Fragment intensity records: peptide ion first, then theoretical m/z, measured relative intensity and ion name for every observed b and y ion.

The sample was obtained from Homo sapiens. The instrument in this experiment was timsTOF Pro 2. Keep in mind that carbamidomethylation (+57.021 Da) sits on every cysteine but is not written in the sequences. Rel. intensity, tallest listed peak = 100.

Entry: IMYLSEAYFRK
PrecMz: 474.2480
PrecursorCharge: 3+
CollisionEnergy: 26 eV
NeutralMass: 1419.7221
Ion m/z|abundance|Ion
245.132|28|b2+
307.176|54|y4++
342.695|32|y5++
450.282|25|y3+
450.732|38|y7++
507.274|55|y8++
588.806|69|y9++
613.346|20|y4+
654.326|39|y10++
684.383|22|y5+
813.425|47|y6+
900.457|100|y7+
1013.541|28|y8+
END

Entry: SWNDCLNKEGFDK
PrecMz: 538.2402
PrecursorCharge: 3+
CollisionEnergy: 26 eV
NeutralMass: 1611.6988
Ion m/z|abundance|Ion
274.119|40|b2+
388.162|16|b3+
466.230|29|y4+
503.188|12|b4+
555.766|20|y9++
595.272|17|y5+
613.280|21|y10++
663.219|10|b5+
670.301|100|y11++
676.290|12|b11++
723.367|21|y6+
733.804|2|b12++
763.341|23|y12++
837.410|11|y7+
950.494|15|y8+
1204.505|8|b10+
END

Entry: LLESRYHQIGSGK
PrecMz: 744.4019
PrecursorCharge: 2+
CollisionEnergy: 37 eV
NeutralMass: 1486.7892
Ion m/z|abundance|Ion
204.134|48|y2+
291.166|51|y3+
348.188|56|y4+
461.272|100|y5+
589.330|45|y6+
599.351|66|b5+
726.389|67|y7+
762.414|32|b6+
889.453|40|y8+
899.473|65|b7+
1027.532|39|b8+
1045.554|22|y9+
1132.586|42|y10+
1140.616|27|b9+
1197.637|18|b10+
1261.628|34|y11+
1284.670|43|b11+
1341.691|27|b12+
END

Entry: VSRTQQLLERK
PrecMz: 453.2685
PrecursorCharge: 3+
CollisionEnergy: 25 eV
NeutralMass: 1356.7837
Ion m/z|abundance|Ion
350.690|41|b6++
432.257|49|y3+
528.296|49|b9++
545.341|32|y4+
572.315|55|b5+
586.349|37|y9++
606.346|31|b10++
629.865|100|y10++
658.425|82|y5+
700.374|31|b6+
786.483|37|y6+
813.458|39|b7+
END

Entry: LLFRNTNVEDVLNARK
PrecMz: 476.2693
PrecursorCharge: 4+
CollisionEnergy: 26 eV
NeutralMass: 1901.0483
Ion m/z|abundance|Ion
227.175|23|b2+
303.214|25|y2+
373.221|15|b6++
374.251|31|y3+
408.240|50|y7++
430.243|45|b7++
472.762|25|y8++
488.294|100|y4+
522.296|29|y9++
579.317|44|y10++
601.378|69|y5+
601.812|39|b10++
644.388|23|b5+
686.863|15|y12++
700.446|31|y6+
745.436|29|b6+
764.910|38|b13++
815.473|49|y7+
859.478|16|b7+
944.516|51|y8+
1043.584|3|y9+
1157.627|16|y10+
1202.616|20|b10+
END

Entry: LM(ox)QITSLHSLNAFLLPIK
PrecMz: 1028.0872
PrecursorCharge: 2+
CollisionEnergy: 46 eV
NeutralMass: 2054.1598
Ion m/z|abundance|Ion
260.197|96|y2+
357.250|67|y3+
389.185|58|b3+
470.334|90|y4+
690.349|100|b6+
801.523|30|y7+
803.433|57|b7+
915.566|67|y8+
1027.524|83|b9+
1115.682|46|y10+
1252.741|21|y11+
END

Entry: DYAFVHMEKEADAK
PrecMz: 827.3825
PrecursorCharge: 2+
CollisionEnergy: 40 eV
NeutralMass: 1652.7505
Ion m/z|abundance|Ion
218.150|89|y2+
279.098|69|b2+
350.135|43|b3+
404.214|78|y4+
497.203|62|b4+
533.257|96|y5+
596.271|55|b5+
661.352|52|y6+
733.330|82|b6+
790.394|54|y7+
864.371|66|b7+
921.435|100|y8+
993.413|53|b8+
1058.494|28|y9+
1157.562|37|y10+
1250.551|58|b10+
1304.630|59|y11+
1436.615|30|b12+
END

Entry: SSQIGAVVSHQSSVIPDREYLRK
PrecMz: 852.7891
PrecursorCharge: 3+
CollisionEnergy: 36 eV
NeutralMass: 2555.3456
Ion m/z|abundance|Ion
303.130|86|b3+
731.904|75|y12++
742.409|34|b8+
795.934|100|y13++
864.505|49|y6+
957.513|55|y16++
966.500|37|b10+
1007.047|95|y17++
1071.077|82|y19++
1191.648|34|y21++
END

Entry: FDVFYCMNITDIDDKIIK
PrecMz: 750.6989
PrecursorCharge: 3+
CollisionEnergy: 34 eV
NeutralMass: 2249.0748
Ion m/z|abundance|Ion
263.103|100|b2+
362.171|36|b3+
373.281|39|y3+
422.761|40|y7++
480.274|36|y8++
509.239|50|b4+
616.403|19|y5+
644.361|27|y11++
672.303|43|b5+
709.882|40|y12++
731.430|23|y6+
789.897|30|y13++
832.333|14|b6+
844.514|64|y7+
871.429|41|y14++
944.963|81|y15++
959.541|44|y8+
963.374|25|b7+
994.497|48|y16++
1052.010|43|y17++
1052.492|47|b17++
1060.589|39|y9+
1077.417|38|b8+
1173.672|35|y10+
1287.715|19|y11+
1418.756|15|y12+
1519.660|24|b12+
1578.787|33|y13+
END

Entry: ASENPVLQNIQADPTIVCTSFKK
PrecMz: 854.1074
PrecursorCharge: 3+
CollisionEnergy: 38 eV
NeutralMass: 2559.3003
Ion m/z|abundance|Ion
275.208|52|y2+
402.162|83|b4+
491.773|59|y8++
499.215|93|b5+
509.308|39|y4+
590.823|89|y10++
598.283|43|b6+
610.356|75|y5+
711.367|39|b7+
747.885|69|y13++
770.387|38|y6+
804.427|34|y14++
839.426|27|b8+
861.448|82|y15++
925.477|80|y16++
982.020|100|y17++
982.539|50|y8+
1031.554|27|y18++
1066.553|32|b10+
1080.080|75|y19++
1180.639|61|y10+
1194.611|47|b11+
1245.139|48|y22++
1295.666|32|y11+
1366.703|40|y12+
1380.675|42|b13+
END

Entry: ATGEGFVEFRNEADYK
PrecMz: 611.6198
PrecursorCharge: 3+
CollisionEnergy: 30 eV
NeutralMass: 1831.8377
Ion m/z|abundance|Ion
230.114|15|b3+
310.176|50|y2+
359.156|26|b4+
370.167|14|y6++
416.178|31|b5+
425.203|20|y3+
448.217|20|y7++
496.240|19|y4+
521.751|33|y8++
563.246|9|b6+
586.273|21|y9++
625.283|21|y5+
635.807|43|y10++
662.314|16|b7+
709.341|32|y11++
737.852|37|y12++
739.326|10|y6+
802.373|20|y13++
830.884|100|y14++
881.408|30|y15++
895.427|19|y7+
1042.495|12|y8+
1171.538|19|y9+
1270.606|26|y10+
END

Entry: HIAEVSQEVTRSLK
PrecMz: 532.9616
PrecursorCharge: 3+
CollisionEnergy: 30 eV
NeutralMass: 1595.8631
Ion m/z|abundance|Ion
251.150|42|b2+
260.197|16|y2+
322.187|22|b3+
347.229|18|y3+
352.227|19|y6++
416.748|52|y7++
447.719|26|b8++
451.230|56|b4+
480.777|13|y8++
497.254|20|b9++
524.293|17|y9++
550.298|65|b5+
573.828|31|y10++
604.378|32|y5+
625.828|18|b11++
637.330|31|b6+
638.349|6|y11++
669.344|71|b12++
673.867|62|y12++
703.446|100|y6+
725.886|38|b13++
730.409|23|y13++
765.389|6|b7+
832.489|53|y7+
894.432|17|b8+
960.547|18|y8+
1047.579|14|y9+
1146.648|11|y10+
1275.690|7|y11+
END